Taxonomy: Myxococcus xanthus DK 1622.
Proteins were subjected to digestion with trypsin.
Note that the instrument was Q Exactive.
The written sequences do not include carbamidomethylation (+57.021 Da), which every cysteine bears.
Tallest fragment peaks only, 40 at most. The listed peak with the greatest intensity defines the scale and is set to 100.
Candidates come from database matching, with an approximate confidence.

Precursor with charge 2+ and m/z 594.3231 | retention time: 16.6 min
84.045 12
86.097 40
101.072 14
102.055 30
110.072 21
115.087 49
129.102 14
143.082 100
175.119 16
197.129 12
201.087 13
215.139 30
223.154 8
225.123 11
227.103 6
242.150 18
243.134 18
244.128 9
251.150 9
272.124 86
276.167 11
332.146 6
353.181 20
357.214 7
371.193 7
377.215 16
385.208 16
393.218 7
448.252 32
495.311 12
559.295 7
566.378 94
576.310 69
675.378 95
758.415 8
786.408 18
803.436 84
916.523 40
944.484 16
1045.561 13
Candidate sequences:
1. AAELQVQATTR, firm, 99%
Modifications: none
Precursor mass error: +0.9 ppm
Intensity explained: 80%
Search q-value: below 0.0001
Species: Myxococcus xanthus
Order not fixed by the main ion series: none
Fragment matches:
84.045 12 immonium E-H2O
86.097 40 immonium L/I
101.072 14 immonium Q
102.055 30 immonium E
110.072 21 ?
115.087 49 a2
129.102 14 ?
143.082 100 b2
175.119 16 y1
197.129 12 ?
201.087 13 int(AE)
215.139 30 int(EL-CO)
223.154 8 ?
225.123 11 int(EL-H2O)
227.103 6 ?
242.150 18 int(LQ)
243.134 18 int(EL)
244.128 9 a3
251.150 9 ?
272.124 86 b3
276.167 11 y2
332.146 6 ?
353.181 20 int(ELQ-H2O)
357.214 7 a4
371.193 7 int(ELQ)
377.215 16 y3
385.208 16 b4
393.218 7 y7-H2O++
448.252 32 y4
495.311 12 ?
559.295 7 ?
566.378 94 ?
576.310 69 y5
675.378 95 y6
758.415 8 ?
786.408 18 y7-NH3
803.436 84 y7
916.523 40 y8
944.484 16 ?
1045.561 13 y9